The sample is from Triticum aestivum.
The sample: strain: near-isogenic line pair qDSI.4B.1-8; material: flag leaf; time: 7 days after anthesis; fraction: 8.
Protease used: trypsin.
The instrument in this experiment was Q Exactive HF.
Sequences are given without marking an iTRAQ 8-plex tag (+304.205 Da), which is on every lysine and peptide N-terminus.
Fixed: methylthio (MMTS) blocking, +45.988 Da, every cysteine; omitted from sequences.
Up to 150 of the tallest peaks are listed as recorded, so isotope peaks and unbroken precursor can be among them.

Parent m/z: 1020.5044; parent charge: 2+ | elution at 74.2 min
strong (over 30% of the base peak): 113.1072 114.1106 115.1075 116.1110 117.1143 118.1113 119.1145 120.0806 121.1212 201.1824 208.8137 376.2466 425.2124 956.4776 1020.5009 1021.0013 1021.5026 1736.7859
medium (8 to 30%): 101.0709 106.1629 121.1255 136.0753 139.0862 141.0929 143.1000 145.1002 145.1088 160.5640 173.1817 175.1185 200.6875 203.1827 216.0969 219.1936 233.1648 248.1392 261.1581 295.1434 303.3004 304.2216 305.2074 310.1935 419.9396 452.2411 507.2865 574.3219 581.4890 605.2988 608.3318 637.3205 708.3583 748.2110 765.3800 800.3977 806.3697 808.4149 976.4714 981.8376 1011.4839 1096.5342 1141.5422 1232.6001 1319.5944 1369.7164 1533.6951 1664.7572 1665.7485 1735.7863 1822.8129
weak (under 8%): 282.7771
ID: AMTAEFEGVFLDYSR
P(correct): 99%
Alternatives: none close
Modifications: only the fixed ones
Elemental formula: C85[13C]7H138N21[15N]O28S
Monoisotopic mass: 2038.9977 Da
Error: -1.7 ppm
Share of listed intensity explained: 60%
Backbone bonds with an ion: 9 of 14
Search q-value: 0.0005
Stretches of unproven order: A4-E5, F6-E7, F10-D12, Y13-S14
Identified fragments: 175.12 (y1); 425.21 (y3); 800.40 (y6); 956.48 (y8); 1232.60 (y10); 1533.70 (y13); 1664.76 (y14); 376.25 (b1); 507.29 (b2); 608.33 (b3); 808.41 (b5); 1141.54 (b8); 1011.48 (prec-H2O^2); 1020.50 (prec^2); 136.08 (imm(Y)); 113.11 (tag reporter); 114.11 (tag reporter); 115.11 (tag reporter); 116.11 (tag reporter); 117.11 (tag reporter); 118.11 (tag reporter); 119.11 (tag reporter); 121.12 (tag reporter); 1021.00 (prec^2 13C); 1021.50 (prec^2 13C2); 1665.75 (y14 13C)